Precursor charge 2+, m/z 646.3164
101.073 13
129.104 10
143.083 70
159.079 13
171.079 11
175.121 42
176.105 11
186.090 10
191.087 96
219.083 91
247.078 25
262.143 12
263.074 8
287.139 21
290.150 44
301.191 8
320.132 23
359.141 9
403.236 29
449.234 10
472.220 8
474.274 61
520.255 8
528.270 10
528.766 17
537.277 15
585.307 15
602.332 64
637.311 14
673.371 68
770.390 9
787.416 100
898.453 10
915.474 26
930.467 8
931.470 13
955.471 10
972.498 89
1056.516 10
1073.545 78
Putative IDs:
  SMTGQNAQAIDR (confidence 0.99)
PTMs: none; Elemental formula: C50H86N18O20S; Calculated monoisotopic mass: 1290.5986 Da; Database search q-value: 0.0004; Observed mass: 1290.618 Da
Marked peaks: 101.073 [imm. Q], 159.079 [internal TG], 175.121 [y1+], 186.090 [internal GQ], 191.087 [a2+], 219.083 [b2+], 287.139 [internal TGQ], 290.150 [y2+], 320.132 [b3+], 359.141 [b4-H2O+], 403.236 [y3+], 449.234 [y8-H2O++], 474.274 [y4+], 528.270 [y10-H2O++], 528.766 [y10-NH3++], 537.277 [y10++], 585.307 [y5-NH3+], 602.332 [y5+], 637.311 [prec-H2O++], 673.371 [y6+], 770.390 [y7-NH3+], 787.416 [y7+], 898.453 [y8-NH3+], 915.474 [y8+], 955.471 [y9-NH3+], 972.498 [y9+], 1056.516 [y10-NH3+], 1073.545 [y10+]

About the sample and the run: Digestion enzyme: trypsin. How were the spectra acquired? On Q Exactive HF-X, using HCD.